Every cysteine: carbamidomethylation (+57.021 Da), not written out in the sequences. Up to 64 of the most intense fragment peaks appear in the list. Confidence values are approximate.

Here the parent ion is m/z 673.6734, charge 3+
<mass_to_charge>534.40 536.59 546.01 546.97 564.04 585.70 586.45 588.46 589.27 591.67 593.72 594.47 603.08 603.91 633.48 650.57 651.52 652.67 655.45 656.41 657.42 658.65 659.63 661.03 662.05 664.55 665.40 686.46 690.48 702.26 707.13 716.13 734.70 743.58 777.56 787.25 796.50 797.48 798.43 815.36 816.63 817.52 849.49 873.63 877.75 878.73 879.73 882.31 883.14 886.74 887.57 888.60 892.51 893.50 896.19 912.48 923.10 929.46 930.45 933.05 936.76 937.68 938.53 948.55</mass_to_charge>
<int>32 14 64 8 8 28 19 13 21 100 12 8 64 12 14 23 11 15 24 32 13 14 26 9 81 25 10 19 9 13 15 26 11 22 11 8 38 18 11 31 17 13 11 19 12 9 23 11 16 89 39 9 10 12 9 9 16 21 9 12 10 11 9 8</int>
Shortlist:
1. DETNEILNPTDSGVFLVR, very strong
Mods: none | Formula: C87H139N23O32 | Bonds covered: 11 of 17 | Observed mass: 2017.998 Da
Fragment assignments:
534.40  y4
633.48  y5
690.48  y6
777.56  y7
892.51  y8
546.01  y10(2+)
603.08  y11(2+)
659.63  y12(2+)
716.13  y13(2+)
589.27  b5
702.26  b6
815.36  b7
929.46  b8
743.58  b14(2+)
873.63  b16(2+)
923.10  b17(2+)
656.41  b12-H2O(2+)
930.45  b8 M+1

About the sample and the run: Sample source (organism): Magallana gigas. Sample details: material: gill mitochondria; extract: phosphoprotein-enriched mitochondrial proteins. Proteolysis: trypsin. Expect fragment mass errors of up to 0.5 m/z.